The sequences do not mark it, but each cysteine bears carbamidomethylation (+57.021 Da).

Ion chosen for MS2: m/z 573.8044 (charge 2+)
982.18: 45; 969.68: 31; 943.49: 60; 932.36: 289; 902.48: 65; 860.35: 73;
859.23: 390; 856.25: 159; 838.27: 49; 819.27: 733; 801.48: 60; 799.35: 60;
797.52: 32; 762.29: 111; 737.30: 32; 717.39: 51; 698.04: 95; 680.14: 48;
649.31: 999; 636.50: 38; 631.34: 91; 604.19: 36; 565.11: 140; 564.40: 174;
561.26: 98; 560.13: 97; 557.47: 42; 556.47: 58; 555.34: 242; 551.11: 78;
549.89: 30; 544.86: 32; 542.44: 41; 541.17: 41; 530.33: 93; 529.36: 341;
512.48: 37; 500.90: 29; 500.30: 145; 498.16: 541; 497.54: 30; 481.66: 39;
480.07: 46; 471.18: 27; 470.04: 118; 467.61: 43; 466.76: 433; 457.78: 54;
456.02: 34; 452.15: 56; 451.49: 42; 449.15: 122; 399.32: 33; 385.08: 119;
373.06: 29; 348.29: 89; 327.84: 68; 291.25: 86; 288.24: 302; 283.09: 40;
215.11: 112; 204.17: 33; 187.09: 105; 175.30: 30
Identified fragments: y3 +SGK = 291.25; y5 +TG = 449.15; y7 +AE = 649.31; y8 +I = 762.29; y9 +G = 819.27; y10 +L = 932.36; y10++ = 466.76; b2 +DV = 215.11; b4 +LG = 385.08; b5 +I = 498.16; b8 +AET = 799.35; b9 +G = 856.25; b10 +S = 943.49; y6-H2O = 560.13; b5-H2O = 480.07; b6-H2O = 551.11; b9-H2O = 838.27; a2 or y2-NH3 = 187.09
Likeliest peptide: DVLGIAETGSGK
Match probability: 50%
Not ruled out: DVIGIAETGSGK (confidence 50%)
Neutral mass: 1145.594 Da

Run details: The analysed material came from Oryza sativa. Sample conditions: material: undifferentiated cultured cells; extract: tryptic digest; fraction: SCX fraction 1. The proteins underwent trypsin digestion. MS instrument: LTQ Orbitrap. Fragment tolerance: 0.5 m/z.